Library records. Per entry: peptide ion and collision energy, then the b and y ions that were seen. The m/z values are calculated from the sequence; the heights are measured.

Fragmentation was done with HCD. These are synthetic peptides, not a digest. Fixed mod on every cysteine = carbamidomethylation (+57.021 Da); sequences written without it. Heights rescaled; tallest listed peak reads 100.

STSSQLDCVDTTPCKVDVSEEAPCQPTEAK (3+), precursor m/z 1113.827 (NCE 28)
```text
• mz:147.113, int:5, id:y1
• mz:189.087, int:15, id:b2
• mz:218.150, int:11, id:y2
• mz:276.119, int:3, id:b3
• mz:347.193, int:7, id:y3
• mz:363.151, int:4, id:b4
• mz:465.721, int:13, id:y8 2+
• mz:491.210, int:13, id:b5
• mz:501.240, int:3, id:y9 2+
• mz:545.293, int:70, id:y5
• mz:604.294, int:7, id:b6
• mz:673.352, int:6, id:y6
• mz:719.321, int:8, id:b7
• mz:833.382, int:6, id:y7
• mz:879.351, int:5, id:b8
• mz:894.428, int:5, id:y16 2+
• mz:930.435, int:100, id:y8
• mz:978.420, int:5, id:b9
• mz:1001.472, int:30, id:y9
• mz:1022.969, int:19, id:y18 2+
• mz:1124.017, int:4, id:y20 2+
• mz:1130.515, int:17, id:y10
• mz:1181.531, int:11, id:y21 2+
• mz:1231.065, int:2, id:y22 2+
• mz:1259.557, int:11, id:y11
• mz:1295.542, int:3, id:b12
• mz:1311.080, int:3, id:y23 2+
• mz:1346.589, int:27, id:y12
• mz:1425.135, int:4, id:y25 2+
• mz:1445.658, int:7, id:y13
• mz:1446.620, int:4, id:b26 2+
• mz:1560.685, int:8, id:y14
• mz:1561.665, int:10, id:b28 2+
• mz:1659.753, int:4, id:y15
• mz:1787.848, int:2, id:y16
```

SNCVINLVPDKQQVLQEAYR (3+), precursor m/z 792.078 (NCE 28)
```text
• mz:175.119, int:3, id:y1
• mz:202.082, int:11, id:b2
• mz:338.182, int:2, id:y2
• mz:362.113, int:24, id:b3
• mz:409.219, int:5, id:y3
• mz:461.181, int:15, id:b4
• mz:538.262, int:6, id:y4
• mz:574.265, int:6, id:b5
• mz:631.846, int:7, id:y10 2+
• mz:666.321, int:12, id:y5
• mz:684.851, int:1, id:b12 2+
• mz:688.308, int:2, id:b6
• mz:689.360, int:3, id:y11 2+
• mz:737.886, int:100, id:y12 2+
• mz:748.880, int:3, id:b13 2+
• mz:779.405, int:25, id:y6
• mz:787.420, int:46, id:y13 2+
• mz:798.414, int:1, id:b14 2+
• mz:801.392, int:7, id:b7
• mz:843.962, int:11, id:y14 2+
• mz:878.473, int:12, id:y7
• mz:900.461, int:6, id:b8
• mz:900.984, int:38, id:y15 2+
• mz:957.526, int:44, id:y16 2+
• mz:1006.532, int:10, id:y8
• mz:1007.060, int:16, id:y17 2+
• mz:1087.075, int:12, id:y18 2+
• mz:1134.590, int:6, id:y9
• mz:1262.685, int:1, id:y10
• mz:1474.765, int:11, id:y12
```

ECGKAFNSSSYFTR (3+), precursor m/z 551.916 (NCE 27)
```text
• mz:175.119, int:6, id:y1
• mz:212.121, int:1, id:y3 2+
• mz:276.167, int:13, id:y2
• mz:290.081, int:7, id:b2
• mz:293.653, int:10, id:y4 2+
• mz:337.169, int:4, id:y5 2+
• mz:380.685, int:3, id:y6 2+
• mz:423.235, int:60, id:y3
• mz:447.692, int:2, id:b8 2+
• mz:475.197, int:1, id:b4
• mz:546.234, int:3, id:b5
• mz:586.298, int:60, id:y4
• mz:616.256, int:1, id:b11 2+
• mz:654.323, int:3, id:y11 2+
• mz:673.330, int:100, id:y5
• mz:682.833, int:36, id:y12 2+
• mz:693.302, int:3, id:b6
• mz:760.362, int:47, id:y6
• mz:762.849, int:12, id:y13 2+
• mz:807.345, int:2, id:b7
• mz:847.394, int:25, id:y7
• mz:894.377, int:1, id:b8
• mz:961.437, int:6, id:y8
• mz:981.409, int:1, id:b9
• mz:1068.442, int:1, id:b10
• mz:1108.506, int:2, id:y9
• mz:1179.543, int:3, id:y10
```

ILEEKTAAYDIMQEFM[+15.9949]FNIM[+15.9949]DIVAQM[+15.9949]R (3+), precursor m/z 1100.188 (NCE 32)
```text
• mz:175.119, int:17, id:y1
• mz:227.175, int:23, id:b2
• mz:261.129, int:3, id:y4 2+
• mz:322.154, int:20, id:y2
• mz:356.218, int:11, id:b3
• mz:450.213, int:36, id:y3
• mz:485.261, int:13, id:b4
• mz:521.250, int:100, id:y4
• mz:567.787, int:15, id:b10 2+
• mz:613.356, int:11, id:b5
• mz:620.318, int:53, id:y5
• mz:624.330, int:10, id:b11 2+
• mz:714.403, int:16, id:b6
• mz:733.403, int:17, id:y6
• mz:753.879, int:6, id:b13 2+
• mz:785.440, int:21, id:b7
• mz:818.400, int:16, id:b14 2+
• mz:848.429, int:30, id:y7
• mz:856.477, int:24, id:b8
• mz:965.452, int:4, id:b16 2+
• mz:995.465, int:43, id:y8
• mz:1019.541, int:18, id:b9
• mz:1108.549, int:18, id:y9
• mz:1134.568, int:40, id:b10
• mz:1152.550, int:6, id:b19 2+
• mz:1222.592, int:22, id:y10
• mz:1247.652, int:26, id:b11
• mz:1369.660, int:20, id:y11
• mz:1378.692, int:17, id:b12
• mz:1506.751, int:9, id:b13
• mz:1516.696, int:10, id:y12
• mz:1635.793, int:5, id:b14
• mz:1663.764, int:6, id:y13
• mz:1782.862, int:4, id:b15
```

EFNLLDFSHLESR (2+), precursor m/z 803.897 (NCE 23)
```text
• mz:175.119, int:9, id:y1
• mz:262.151, int:40, id:y2
• mz:277.118, int:8, id:b2
• mz:391.161, int:42, id:b3
• mz:504.245, int:38, id:b4
• mz:552.278, int:3, id:y9 2+
• mz:608.820, int:10, id:y10 2+
• mz:617.329, int:23, id:b5
• mz:641.337, int:21, id:y5
• mz:665.841, int:57, id:y11 2+
• mz:728.369, int:35, id:y6
• mz:732.356, int:14, id:b6
• mz:739.375, int:15, id:y12 2+
• mz:875.437, int:47, id:y7
• mz:879.425, int:7, id:b7
• mz:966.457, int:3, id:b8
• mz:990.464, int:100, id:y8
• mz:1103.548, int:70, id:y9
• mz:1216.600, int:21, id:b10
• mz:1216.632, int:21, id:y10
• mz:1330.675, int:10, id:y11
• mz:1345.642, int:19, id:b11
```

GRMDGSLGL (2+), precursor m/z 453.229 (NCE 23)
```text
• mz:132.102, int:29, id:y1
• mz:189.123, int:71, id:y2
• mz:214.130, int:1, id:b2
• mz:302.207, int:6, id:y3
• mz:302.629, int:1, id:b6 2+
• mz:345.170, int:6, id:b3
• mz:359.171, int:2, id:b7 2+
• mz:387.682, int:5, id:b8 2+
• mz:460.197, int:3, id:b4
• mz:517.219, int:3, id:b5
• mz:604.251, int:26, id:b6
• mz:717.335, int:100, id:b7
• mz:774.356, int:64, id:b8
```

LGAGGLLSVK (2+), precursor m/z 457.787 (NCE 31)
```text
• mz:147.113, int:9, id:y1
• mz:171.113, int:47, id:b2
• mz:242.150, int:8, id:b3
• mz:246.181, int:3, id:y2
• mz:299.171, int:4, id:b4
• mz:333.213, int:13, id:y3
• mz:337.216, int:1, id:y7 2+
• mz:356.193, int:3, id:b5
• mz:372.734, int:3, id:y8 2+
• mz:401.245, int:1, id:y9 2+
• mz:446.297, int:9, id:y4
• mz:469.277, int:3, id:b6
• mz:559.381, int:4, id:y5
• mz:582.361, int:1, id:b7
• mz:616.403, int:13, id:y6
• mz:673.424, int:48, id:y7
• mz:744.461, int:45, id:y8
• mz:801.483, int:100, id:y9
```

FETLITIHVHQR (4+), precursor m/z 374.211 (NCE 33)
```text
• mz:175.119, int:33, id:y1
• mz:220.622, int:3, id:y3 2+
• mz:277.118, int:53, id:b2
• mz:303.178, int:15, id:y2
• mz:338.686, int:100, id:y5 2+
• mz:378.166, int:36, id:b3
• mz:395.228, int:14, id:y6 2+
• mz:440.236, int:74, id:y3
• mz:445.751, int:20, id:y7 2+
• mz:491.250, int:4, id:b4
• mz:502.293, int:9, id:y8 2+
• mz:539.305, int:76, id:y4
• mz:676.364, int:57, id:y5
• mz:789.448, int:7, id:y6
• mz:890.495, int:7, id:y7
```

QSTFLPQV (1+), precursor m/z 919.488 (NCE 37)
```text
• mz:118.086, int:1, id:y1
• mz:216.098, int:47, id:b2
• mz:246.145, int:29, id:y2
• mz:317.146, int:30, id:b3
• mz:343.198, int:100, id:y3
• mz:456.282, int:6, id:y4
• mz:464.214, int:7, id:b4
• mz:577.298, int:1, id:b5
```